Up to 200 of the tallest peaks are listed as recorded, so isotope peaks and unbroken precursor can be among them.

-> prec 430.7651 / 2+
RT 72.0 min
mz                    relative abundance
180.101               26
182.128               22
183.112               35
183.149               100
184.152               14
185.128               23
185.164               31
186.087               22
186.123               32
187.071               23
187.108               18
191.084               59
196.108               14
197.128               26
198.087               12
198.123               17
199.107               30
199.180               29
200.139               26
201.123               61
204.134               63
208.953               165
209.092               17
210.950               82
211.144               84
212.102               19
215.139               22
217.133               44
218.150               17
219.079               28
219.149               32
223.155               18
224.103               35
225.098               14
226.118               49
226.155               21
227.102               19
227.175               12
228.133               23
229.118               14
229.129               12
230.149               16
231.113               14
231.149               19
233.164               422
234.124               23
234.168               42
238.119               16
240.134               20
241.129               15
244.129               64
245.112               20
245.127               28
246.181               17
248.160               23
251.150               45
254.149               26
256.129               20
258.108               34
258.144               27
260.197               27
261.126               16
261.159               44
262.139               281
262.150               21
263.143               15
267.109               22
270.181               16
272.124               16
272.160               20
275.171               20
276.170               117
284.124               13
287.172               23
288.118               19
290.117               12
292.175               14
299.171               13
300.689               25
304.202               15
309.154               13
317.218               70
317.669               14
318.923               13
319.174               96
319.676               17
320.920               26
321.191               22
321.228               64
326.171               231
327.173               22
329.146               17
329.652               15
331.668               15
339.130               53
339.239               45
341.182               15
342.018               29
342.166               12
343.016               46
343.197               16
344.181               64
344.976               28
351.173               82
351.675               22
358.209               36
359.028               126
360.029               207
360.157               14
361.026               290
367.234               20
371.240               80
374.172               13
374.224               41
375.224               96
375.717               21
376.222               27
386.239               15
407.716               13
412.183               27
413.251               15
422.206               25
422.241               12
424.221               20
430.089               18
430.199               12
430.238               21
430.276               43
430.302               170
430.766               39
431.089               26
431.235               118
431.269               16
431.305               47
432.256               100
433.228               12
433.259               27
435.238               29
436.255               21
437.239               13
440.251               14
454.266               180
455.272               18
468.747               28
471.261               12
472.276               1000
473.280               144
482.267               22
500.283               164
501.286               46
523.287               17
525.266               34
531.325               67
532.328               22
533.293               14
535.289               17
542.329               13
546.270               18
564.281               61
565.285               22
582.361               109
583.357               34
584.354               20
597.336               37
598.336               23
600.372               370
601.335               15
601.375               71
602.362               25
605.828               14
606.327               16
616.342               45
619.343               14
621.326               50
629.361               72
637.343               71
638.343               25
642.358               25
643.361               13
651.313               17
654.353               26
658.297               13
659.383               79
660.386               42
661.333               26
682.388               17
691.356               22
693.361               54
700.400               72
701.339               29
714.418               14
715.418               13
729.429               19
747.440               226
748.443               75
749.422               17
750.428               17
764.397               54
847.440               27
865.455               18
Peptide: LFKPLDK
Conf.: high
Chemical formula: C42H69N9O10
Monoisotopic mass: 859.5167 Da
Bonds covered: 6 of 6
Protein's organism: Chlorobaculum tepidum
Precursor neutral mass: 859.516 Da
Order not fixed by the main ion series: none
Assignments: 183.149 int PL-CO; 184.152 int PL-CO isotope; 201.123 int LD-CO; 211.144 int PL; 226.155 int KP; 229.118 int LD; 233.164 a2; 234.168 a2 isotope; 244.129 y2-H2O; 245.112 y2-NH3; 261.159 b2; 262.139 y2; 263.143 y2 isotope; 276.170 int FK; 292.175 y5-NH3(2+); 300.689 y5(2+); 326.171 int PLD; 327.173 int PLD isotope; 339.239 int KPL; 371.240 b3-H2O; 374.224 y6(2+); 375.224 y3; 430.766 prec(2+); 431.269 prec(2+) isotope; 454.266 y4-H2O; 455.272 y4-H2O isotope; 472.276 y4; 473.280 y4 isotope; 582.361 b5-NH3; 600.372 y5; 601.375 y5 isotope; 714.418 b6; 715.418 b6 isotope; 729.429 y6-H2O; 747.440 y6; 748.443 y6 isotope
Looks chimeric with: M(+15.99)AAADLHELM(+15.99)R, 3+, precursor 430.54. Ions: 219.079 b2; 290.117 b3; 435.238 y3; 564.281 y4; 701.339 y5

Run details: The specimen is from Chlorobaculum tepidum TLS. Conditions of this sample: material: whole cell lysate; time: 40 hours post incubation. Proteins were proteolysed with trypsin. Fragment ions were generated by HCD.